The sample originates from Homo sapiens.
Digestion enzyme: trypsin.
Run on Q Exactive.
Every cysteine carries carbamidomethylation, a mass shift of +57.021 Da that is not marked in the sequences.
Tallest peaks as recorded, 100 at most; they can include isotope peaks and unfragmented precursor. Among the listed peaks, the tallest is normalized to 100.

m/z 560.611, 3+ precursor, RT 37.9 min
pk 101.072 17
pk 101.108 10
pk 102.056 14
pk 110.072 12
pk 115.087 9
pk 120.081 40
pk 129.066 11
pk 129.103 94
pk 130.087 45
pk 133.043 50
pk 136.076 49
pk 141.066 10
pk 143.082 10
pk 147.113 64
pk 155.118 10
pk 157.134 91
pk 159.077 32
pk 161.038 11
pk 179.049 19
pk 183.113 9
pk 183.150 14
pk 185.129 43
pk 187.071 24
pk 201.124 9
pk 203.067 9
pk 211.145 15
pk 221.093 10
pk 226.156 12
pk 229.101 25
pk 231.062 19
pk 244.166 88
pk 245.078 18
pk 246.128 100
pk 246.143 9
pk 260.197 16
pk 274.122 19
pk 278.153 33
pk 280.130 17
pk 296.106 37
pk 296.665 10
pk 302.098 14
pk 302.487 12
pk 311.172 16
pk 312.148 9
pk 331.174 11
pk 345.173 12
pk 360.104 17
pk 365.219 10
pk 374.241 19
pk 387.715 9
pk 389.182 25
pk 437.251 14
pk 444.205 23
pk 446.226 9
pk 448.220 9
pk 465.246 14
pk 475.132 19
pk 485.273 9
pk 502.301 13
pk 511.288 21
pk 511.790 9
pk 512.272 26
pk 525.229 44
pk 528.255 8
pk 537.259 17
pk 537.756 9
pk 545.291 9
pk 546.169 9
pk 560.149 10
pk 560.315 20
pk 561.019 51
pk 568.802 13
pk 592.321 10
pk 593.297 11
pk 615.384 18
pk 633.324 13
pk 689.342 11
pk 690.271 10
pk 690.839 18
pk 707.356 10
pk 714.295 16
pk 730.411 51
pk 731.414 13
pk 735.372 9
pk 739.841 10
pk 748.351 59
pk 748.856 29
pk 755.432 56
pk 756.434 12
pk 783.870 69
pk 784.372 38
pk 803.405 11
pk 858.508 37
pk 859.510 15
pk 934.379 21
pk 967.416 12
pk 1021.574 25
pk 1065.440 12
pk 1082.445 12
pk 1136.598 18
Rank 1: LADDEDYKDIQNLK
Reliability: secure, 99%
Mods: none
Share of listed intensity explained: 44%
Bond coverage: 13 of 13
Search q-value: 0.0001
From protein: Spectrin alpha chain, erythrocytic 1 (SPTA1, P02549)
Protein positions: 604-617
Organism: Homo sapiens
Neutral mass: 1678.811 Da
Peak identities:
- y1, 147.11
- y2, 260.20
- y3, 374.24
- y4, 502.30
- y5, 615.38
- y6, 730.41
- y7, 858.51
- y8, 1021.57
- y8 2+, 511.29
- y9, 1136.60
- y9 2+, 568.80
- y10 2+, 633.32
- y11 2+, 690.84
- y12 2+, 748.35
- y13 2+, 783.87
- b2, 185.13
- b9, 1065.44
- y1-H2O, 129.10
- y1-NH3, 130.09
- y4-NH3, 485.27
- y12-NH3 2+, 739.84
- a2, 157.13
- internal ADD, 302.10
- internal DDE, 360.10
- internal DDED, 475.13
- imm(Q), 101.07
- imm(K), 101.11
- imm(E), 102.06
- imm(Y), 136.08
- y8 2+ isotope, 511.79
- y6 isotope, 731.41
- y12 2+ isotope, 748.86
- y13 2+ isotope, 784.37
- y7 isotope, 859.51